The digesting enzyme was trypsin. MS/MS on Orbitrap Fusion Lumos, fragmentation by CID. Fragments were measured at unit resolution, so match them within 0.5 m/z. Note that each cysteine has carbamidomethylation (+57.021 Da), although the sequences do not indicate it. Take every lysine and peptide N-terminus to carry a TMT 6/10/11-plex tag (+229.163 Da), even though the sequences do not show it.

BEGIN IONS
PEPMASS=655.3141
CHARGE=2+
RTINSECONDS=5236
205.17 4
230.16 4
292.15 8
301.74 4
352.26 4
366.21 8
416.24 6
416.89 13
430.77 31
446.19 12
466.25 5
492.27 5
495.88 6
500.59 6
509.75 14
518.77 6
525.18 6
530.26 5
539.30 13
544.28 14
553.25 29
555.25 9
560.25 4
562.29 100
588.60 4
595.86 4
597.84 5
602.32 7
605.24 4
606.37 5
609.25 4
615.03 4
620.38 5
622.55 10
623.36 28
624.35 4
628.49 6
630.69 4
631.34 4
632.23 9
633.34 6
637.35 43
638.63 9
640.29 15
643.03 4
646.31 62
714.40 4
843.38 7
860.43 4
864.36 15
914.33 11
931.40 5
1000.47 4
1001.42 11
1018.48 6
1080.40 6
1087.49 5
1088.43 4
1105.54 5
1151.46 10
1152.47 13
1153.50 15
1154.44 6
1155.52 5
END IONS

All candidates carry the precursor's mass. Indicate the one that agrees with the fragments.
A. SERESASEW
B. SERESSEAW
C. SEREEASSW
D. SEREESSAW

Candidate C.

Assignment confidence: firm, 99%
Peaks accounted for: 646.31 -> prec-H2O²⁺; 430.77 -> b5²⁺; 553.25 -> b8²⁺; 864.36 -> y7; 509.75 -> b7²⁺; 446.19 -> b2; 1001.42 -> b7-NH3; 914.33 -> b6-NH3; 292.15 -> y2; 843.38 -> b5-NH3; 602.32 -> b3; 1018.48 -> b7; 1105.54 -> b8; 931.40 -> b6; 1087.49 -> b8-H2O; 714.40 -> b4-NH3; 205.17 -> y1; 860.43 -> b5; 1000.47 -> b7-H2O